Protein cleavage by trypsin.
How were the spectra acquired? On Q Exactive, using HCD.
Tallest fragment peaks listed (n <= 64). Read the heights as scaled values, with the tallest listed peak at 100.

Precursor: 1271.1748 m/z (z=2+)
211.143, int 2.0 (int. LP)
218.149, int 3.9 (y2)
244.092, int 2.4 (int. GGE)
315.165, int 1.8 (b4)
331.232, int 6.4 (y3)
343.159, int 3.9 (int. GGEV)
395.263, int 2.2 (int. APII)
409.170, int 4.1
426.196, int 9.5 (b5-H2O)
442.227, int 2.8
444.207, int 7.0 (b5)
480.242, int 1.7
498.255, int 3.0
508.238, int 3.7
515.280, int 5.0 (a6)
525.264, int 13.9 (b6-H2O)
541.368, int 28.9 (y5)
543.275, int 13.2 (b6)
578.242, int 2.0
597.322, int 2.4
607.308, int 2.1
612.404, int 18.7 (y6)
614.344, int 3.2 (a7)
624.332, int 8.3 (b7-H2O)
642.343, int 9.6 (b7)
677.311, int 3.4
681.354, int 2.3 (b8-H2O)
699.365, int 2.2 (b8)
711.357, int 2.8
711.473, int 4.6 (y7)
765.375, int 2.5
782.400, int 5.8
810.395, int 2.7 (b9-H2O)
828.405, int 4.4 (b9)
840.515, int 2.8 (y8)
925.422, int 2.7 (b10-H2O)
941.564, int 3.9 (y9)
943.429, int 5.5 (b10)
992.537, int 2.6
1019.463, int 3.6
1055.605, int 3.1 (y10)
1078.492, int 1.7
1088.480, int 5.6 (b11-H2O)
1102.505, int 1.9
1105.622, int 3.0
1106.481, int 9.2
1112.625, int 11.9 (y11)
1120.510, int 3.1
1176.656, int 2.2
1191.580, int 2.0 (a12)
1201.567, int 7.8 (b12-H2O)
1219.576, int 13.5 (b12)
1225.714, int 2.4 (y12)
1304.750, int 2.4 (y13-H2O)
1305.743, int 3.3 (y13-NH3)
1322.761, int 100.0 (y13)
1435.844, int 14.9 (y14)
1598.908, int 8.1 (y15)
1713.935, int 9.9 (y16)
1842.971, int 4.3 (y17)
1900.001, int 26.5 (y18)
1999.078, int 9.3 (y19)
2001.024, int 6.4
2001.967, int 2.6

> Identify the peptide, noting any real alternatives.
SLGGEVVGEDYLPLGNTEVAPIIAK
Match probability: 0.99

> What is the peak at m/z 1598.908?
The ion y15 accounts for m/z 1598.908: the last 15 residues (YLPLGNTEVAPIIAK), charge 1+.

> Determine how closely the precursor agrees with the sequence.
Theoretical m/z = 1271.1760, thus error = -0.9 ppm.

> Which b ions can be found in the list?
b4, b5, b6, b7, b8, b9, b10 and b12.

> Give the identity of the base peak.
Ion y13 is the peak at m/z 1322.761: the last 13 residues (PLGNTEVAPIIAK), charge 1+.